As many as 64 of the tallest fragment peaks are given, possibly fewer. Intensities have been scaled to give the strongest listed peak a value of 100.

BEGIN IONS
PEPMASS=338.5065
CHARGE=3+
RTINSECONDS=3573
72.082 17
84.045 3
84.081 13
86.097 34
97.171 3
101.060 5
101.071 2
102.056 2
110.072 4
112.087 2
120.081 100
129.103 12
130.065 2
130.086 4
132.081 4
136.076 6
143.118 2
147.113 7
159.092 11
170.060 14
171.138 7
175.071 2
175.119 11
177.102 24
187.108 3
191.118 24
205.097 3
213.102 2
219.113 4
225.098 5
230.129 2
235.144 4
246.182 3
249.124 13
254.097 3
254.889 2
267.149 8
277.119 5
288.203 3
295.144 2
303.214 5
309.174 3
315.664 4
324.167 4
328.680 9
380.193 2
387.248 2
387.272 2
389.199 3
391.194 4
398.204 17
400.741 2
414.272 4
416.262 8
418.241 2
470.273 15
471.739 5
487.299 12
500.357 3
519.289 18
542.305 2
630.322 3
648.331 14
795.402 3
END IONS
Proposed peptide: AFFETDRK
P(correct): 99%
Also possible: none found
Chemical formula: C46H68N12O14
Share of listed intensity explained: 52%
From protein: Elongation factor 1 alpha-like factor (eRF3, P91944)
Protein positions: 266-273
Taxon: Drosophila melanogaster
Measured neutral mass: 1012.498 Da
What each peak is: {"84.045": "immonium E-H2O", "84.081": "immonium K-NH3", "102.056": "immonium E", "112.087": "immonium R-NH3", "120.081": "immonium F", "129.103": "y1-H2O", "130.086": "y1-NH3", "147.113": "y1", "191.118": "a2", "219.113": "b2", "249.124": "internal FE-CO", "267.149": "internal FF-CO", "277.119": "internal FE", "295.144": "internal FF", "303.214": "y2", "315.664": "y5-H2O 2+", "389.199": "y6-H2O 2+", "398.204": "y6 2+", "418.241": "y3", "471.739": "y7 2+", "519.289": "y4", "630.322": "y5-H2O", "648.331": "y5", "795.402": "y6"}

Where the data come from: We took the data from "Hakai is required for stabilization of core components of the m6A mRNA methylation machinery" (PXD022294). Organism of origin: Drosophila melanogaster. Recorded for this sample: strain: S2R+; material: cells; genotype: control knockdown (lacZ dsRNA). The protein sample was treated with trypsin for digestion. Spectra were acquired by HCD fragmentation; the instrument was Q Exactive Plus.